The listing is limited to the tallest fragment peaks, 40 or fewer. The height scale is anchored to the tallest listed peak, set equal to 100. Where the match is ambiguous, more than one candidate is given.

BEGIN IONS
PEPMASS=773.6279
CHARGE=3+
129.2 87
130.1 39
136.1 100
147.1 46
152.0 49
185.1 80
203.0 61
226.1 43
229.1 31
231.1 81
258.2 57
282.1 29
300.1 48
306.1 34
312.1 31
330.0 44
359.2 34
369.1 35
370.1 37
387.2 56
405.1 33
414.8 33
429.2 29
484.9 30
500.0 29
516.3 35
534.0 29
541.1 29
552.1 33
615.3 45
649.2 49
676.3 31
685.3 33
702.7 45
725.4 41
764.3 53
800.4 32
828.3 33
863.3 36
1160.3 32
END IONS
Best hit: no peptide assigned
Neutral mass: 2317.862 Da

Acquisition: The sample comes from Mus musculus. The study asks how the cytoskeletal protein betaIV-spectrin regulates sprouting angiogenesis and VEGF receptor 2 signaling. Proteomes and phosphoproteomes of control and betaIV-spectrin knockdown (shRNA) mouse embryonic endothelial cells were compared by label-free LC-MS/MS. Conditions of this sample: material: endothelial cells; extract: phosphopeptide enrichment, TiO2. Mass spectrometer: Orbitrap Fusion Lumos. Expect fragment mass errors of up to 0.5 m/z.